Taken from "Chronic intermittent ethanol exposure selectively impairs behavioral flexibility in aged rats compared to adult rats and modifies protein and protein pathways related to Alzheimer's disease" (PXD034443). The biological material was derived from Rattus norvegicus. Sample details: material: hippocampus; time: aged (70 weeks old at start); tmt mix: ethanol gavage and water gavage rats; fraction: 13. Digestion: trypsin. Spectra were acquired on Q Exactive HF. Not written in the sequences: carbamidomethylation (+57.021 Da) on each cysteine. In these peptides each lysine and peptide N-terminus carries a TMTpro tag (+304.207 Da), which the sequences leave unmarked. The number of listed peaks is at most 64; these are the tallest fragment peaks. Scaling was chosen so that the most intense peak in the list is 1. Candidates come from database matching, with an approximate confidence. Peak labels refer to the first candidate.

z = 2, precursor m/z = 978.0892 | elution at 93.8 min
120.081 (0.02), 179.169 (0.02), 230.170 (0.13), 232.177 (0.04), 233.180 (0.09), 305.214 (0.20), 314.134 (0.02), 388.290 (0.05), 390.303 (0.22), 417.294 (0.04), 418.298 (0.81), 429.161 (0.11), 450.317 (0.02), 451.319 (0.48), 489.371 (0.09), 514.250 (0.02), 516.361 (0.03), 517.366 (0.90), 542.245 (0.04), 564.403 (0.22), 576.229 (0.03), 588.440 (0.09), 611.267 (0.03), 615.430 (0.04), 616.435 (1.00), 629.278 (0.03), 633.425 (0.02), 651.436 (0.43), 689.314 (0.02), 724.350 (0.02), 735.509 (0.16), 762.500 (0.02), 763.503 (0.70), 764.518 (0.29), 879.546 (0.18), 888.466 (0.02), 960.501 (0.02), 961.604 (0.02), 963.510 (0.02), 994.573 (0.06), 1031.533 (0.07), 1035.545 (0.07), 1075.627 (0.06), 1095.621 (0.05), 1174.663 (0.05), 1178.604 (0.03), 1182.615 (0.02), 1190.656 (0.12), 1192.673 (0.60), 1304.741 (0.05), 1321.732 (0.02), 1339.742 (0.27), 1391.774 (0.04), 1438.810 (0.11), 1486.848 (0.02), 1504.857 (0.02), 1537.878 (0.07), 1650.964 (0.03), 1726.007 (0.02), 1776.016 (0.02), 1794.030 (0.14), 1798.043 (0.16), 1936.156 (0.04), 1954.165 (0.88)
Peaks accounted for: 451.319: y1; 564.403: y2; 651.436: y3; 764.518: y4; 879.546: y5; 994.573: y6; 1095.621: y7; 1192.673: y8; 1339.742: y9; 1438.810: y10; 1537.878: y11; 418.298: b1; 517.366: b2; 616.435: b3; 763.503: b4; 961.604: b6; 1304.741: b9; 1391.774: b10; 1504.857: b11; 633.425: y3-H2O; 1174.663: y8-H2O; 1321.732: y9-H2O; 1486.848: b11-H2O; 390.303: a1; 489.371: a2; 588.440: a3; 735.509: a4; 314.134: internal-PTD; 429.161: internal-PTDD; 542.245: internal-PTDDI; 629.278: internal-PTDDIS; 120.081: imm(F); 305.214: intact tag
Assignment: LVVFPTDDISLK (99%)
Mods: only the fixed ones; Elemental formula: C79[13C]14H153N15[15N]4O25; Theoretical neutral mass: 1954.1636 Da; Taxon: Rattus norvegicus; Neutral mass: 1954.164 Da; Order taken from the database: none